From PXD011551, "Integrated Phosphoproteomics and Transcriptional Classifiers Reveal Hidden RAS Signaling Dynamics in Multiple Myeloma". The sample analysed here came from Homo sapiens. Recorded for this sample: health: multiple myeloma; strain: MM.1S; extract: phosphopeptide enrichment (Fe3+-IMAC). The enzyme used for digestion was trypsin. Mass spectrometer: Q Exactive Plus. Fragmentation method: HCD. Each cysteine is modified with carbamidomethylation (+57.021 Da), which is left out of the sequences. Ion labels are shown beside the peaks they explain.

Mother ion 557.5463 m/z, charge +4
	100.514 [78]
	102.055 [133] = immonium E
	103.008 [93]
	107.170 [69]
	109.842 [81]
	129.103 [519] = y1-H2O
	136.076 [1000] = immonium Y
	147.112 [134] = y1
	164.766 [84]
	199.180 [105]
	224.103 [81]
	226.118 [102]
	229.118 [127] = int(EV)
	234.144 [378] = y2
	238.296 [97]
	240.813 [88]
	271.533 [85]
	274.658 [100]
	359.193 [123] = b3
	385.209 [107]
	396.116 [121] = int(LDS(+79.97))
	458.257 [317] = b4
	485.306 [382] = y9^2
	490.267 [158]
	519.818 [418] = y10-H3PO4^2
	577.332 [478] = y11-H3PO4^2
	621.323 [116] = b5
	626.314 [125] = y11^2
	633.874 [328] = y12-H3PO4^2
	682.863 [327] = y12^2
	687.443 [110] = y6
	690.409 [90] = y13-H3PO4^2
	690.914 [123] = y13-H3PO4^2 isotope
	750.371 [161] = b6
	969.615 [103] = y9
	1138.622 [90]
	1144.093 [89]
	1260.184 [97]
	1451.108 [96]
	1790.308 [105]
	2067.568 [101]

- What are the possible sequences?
  TKEVYELLDS(+79.97)PGKVLLQSK 99%